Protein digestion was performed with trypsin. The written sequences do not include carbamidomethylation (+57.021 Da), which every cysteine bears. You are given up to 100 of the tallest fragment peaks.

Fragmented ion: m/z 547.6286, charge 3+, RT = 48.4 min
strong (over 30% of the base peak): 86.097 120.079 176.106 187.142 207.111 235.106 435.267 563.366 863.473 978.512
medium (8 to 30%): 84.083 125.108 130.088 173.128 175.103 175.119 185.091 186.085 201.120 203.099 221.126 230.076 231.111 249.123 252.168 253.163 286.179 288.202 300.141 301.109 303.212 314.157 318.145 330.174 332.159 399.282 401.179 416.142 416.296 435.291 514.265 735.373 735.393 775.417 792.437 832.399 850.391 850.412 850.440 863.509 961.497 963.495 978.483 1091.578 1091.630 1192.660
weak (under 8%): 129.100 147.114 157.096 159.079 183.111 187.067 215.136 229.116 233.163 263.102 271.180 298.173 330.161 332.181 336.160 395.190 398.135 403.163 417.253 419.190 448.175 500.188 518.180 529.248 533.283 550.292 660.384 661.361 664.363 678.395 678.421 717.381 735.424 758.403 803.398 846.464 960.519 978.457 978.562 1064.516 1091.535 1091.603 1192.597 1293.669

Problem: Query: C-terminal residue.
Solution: K, lysine.

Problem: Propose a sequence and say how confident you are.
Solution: LSFTTIDANDFLRK
Assignment confidence: 99%
Alternatives: -

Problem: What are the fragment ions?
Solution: 84.08 is Imm-K-NH3; 86.10 is Imm-L/I; 120.08 is Imm-F; 129.10 is y1-H2O; 130.09 is y1-NH3; 147.11 is y1; 173.13 is a2; 183.11 is b2-H2O; 185.09 is int. TT-H2O; 186.09 is int. AN; 187.14 is int. TI-CO; 201.12 is b2; 203.10 is int. TT; 207.11 is int. SF-CO; 215.14 is int. TI; 221.13 is int. FT-CO; 229.12 is int. ID; 230.08 is int. ND; 231.11 is int. FT-H2O; 235.11 is int. SF; 249.12 is int. FT; 263.10 is int. DF; 286.18 is y2-NH3; 301.11 is int. DAN; 303.21 is y2; 318.15 is int. SFT-H2O; 330.16 is int. TID; 330.17 is b3-H2O; 336.16 is int. SFT; 399.28 is y3-NH3; 416.14 is int. DAND; 416.30 is y3; 550.29 is b5; 563.37 is y4; 660.38 is y5-H2O; 661.36 is y5-NH3; 678.40 is y5; 775.42 is y6-NH3; 792.44 is y6; 846.46 is y7-NH3; 863.47 is y7; 960.52 is y8-H2O; 961.50 is y8-NH3; 963.50 is b9; 978.51 is y8; 1091.58 is y9; 1192.66 is y10; 1293.67 is y11

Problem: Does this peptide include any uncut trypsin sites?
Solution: 1 (after R13).